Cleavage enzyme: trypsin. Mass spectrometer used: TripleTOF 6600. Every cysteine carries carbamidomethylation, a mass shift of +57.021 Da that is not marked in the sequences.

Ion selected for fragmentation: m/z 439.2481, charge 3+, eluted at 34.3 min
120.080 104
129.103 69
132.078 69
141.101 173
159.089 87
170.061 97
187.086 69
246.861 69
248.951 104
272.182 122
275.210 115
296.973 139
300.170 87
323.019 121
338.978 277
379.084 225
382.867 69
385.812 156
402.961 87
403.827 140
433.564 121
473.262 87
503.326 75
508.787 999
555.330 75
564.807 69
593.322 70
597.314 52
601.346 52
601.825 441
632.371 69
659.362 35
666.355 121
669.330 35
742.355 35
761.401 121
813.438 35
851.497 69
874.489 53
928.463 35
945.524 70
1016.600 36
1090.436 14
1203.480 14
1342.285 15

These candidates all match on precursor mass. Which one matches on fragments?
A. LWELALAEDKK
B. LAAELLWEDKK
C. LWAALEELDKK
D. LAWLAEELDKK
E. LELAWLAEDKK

Select C (LWAALEELDKK). The matched b and y ions number 4 for A, 2 for B, 11 for C, 8 for D and 2 for E.

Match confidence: confident
Ion assignments: 508.787 = y9++; 601.825 = y10++; 433.564 = p-NH3+++; 666.355 = b6-H2O; 761.401 = y6; 275.210 = y2; 159.089 = Imm-W; 300.170 = b2; 473.262 = y8++; 555.330 = b5; 503.326 = y4; 593.322 = y10-NH3++; 945.524 = y8; 129.103 = y1-H2O; 632.371 = y5; 874.489 = y7